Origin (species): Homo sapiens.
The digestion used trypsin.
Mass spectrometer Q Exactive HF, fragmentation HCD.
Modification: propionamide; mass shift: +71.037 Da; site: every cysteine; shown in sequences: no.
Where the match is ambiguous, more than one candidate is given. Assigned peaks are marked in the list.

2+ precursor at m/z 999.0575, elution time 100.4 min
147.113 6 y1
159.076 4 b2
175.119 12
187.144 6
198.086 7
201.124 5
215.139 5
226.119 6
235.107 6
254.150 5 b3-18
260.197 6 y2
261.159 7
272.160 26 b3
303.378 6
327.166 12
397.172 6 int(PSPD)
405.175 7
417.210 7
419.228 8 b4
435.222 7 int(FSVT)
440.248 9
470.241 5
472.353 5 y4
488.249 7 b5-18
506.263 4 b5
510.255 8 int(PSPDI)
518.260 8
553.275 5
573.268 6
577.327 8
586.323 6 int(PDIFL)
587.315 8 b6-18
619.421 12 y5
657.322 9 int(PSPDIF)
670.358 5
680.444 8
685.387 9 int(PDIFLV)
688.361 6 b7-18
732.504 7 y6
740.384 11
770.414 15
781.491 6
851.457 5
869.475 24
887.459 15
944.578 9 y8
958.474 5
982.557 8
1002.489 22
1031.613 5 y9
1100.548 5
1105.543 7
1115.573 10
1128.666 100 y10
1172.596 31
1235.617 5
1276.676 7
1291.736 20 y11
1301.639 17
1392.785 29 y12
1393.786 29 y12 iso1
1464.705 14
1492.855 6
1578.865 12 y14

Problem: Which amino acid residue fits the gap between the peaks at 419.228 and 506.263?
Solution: The peaks are 87.035 apart, matching serine (S) with residue mass 87.032.

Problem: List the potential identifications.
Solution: SAIFSVTYPSPDIFLVIK
Conf.: very high, 99%

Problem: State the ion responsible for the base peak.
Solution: The signal at m/z 1128.666 corresponds to y10, namely the last 10 residues (PSPDIFLVIK), charge 1+.

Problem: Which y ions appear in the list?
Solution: y1, y2, y4, y5, y6, y8, y9, y10, y11, y12 and y14.

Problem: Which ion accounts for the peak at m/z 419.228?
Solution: m/z 419.228 = b4; the first 4 residues (SAIF), charge 1+.